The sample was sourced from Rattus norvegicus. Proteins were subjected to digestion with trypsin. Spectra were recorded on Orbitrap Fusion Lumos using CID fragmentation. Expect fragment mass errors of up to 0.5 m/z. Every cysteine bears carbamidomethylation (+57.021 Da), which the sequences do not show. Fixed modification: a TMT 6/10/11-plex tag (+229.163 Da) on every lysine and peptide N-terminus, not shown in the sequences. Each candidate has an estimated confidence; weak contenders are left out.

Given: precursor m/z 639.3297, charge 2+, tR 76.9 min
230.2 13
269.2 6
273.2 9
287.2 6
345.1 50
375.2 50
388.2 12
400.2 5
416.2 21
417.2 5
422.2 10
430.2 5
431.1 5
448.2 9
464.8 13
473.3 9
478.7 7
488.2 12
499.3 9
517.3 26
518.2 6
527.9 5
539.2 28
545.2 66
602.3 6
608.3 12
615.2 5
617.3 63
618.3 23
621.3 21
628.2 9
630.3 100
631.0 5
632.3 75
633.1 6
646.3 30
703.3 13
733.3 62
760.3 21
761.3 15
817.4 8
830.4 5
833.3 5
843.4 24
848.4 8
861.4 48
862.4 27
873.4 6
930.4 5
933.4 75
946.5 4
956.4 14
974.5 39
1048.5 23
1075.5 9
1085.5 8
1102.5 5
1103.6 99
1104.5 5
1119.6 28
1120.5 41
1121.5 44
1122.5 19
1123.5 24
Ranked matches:
1) DATEGGTLER | confident, 99%
PTMs: only the fixed ones; Molecular formula: C49[13C]4H89N14[15N]O21; Monoisotopic mass: 1276.6462 Da; Mass error: -1.1 ppm; Share of listed intensity explained: 53%; Cleavages seen: 9 of 9; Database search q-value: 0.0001; Order taken from the database: none
Peak assignments: 287.2 is y2-NH3 | 345.1 is b1 | 388.2 is a2 | 400.2 is y3-NH3 | 416.2 is b2 | 417.2 is y3 | 499.3 is b3-H2O | 517.3 is b3 | 518.2 is y4 | 628.2 is b4-H2O | 630.3 is p-H2O++ | 632.3 is y6 | 633.1 is y6 13C | 646.3 is b4 | 703.3 is b5 | 760.3 is b6 | 761.3 is y7 | 843.4 is b7-H2O | 861.4 is b7 | 862.4 is y8 | 933.4 is y9 | 946.5 is a8 | 956.4 is b8-H2O | 974.5 is b8 | 1075.5 is a9 | 1085.5 is b9-H2O | 1103.6 is b9 | 1104.5 is b9 13C